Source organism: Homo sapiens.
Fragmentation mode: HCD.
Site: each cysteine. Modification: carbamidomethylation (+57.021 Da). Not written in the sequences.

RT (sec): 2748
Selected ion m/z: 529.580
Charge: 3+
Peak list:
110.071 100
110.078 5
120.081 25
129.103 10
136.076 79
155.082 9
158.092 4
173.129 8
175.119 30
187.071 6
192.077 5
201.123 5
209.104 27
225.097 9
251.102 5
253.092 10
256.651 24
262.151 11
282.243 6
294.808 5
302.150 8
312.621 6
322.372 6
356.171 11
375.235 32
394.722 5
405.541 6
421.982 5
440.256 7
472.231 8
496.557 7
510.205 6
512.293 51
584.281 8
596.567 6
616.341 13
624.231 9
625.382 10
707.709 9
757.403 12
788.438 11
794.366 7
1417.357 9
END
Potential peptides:
#1 HHDMYDYLHLSR - highly likely, 90%
Theoretical neutral mass: 1585.7096 Da; Cleavages seen: 6 of 11; Protein's organism: Homo sapiens; Precursor neutral mass: 1585.718 Da; Order not shown by the fragments: H1-D6
Explained peaks: 175.119 y1 | 262.151 y2 | 375.235 y3 | 512.293 y4 | 256.651 y4++ | 625.382 y5 | 788.438 y6 | 394.722 y6++ | 158.092 y1-NH3 | 173.129 internal LS-CO | 201.123 internal LS | 225.097 internal HD-CO | 253.092 internal HD | 110.071 immonium H | 136.076 immonium Y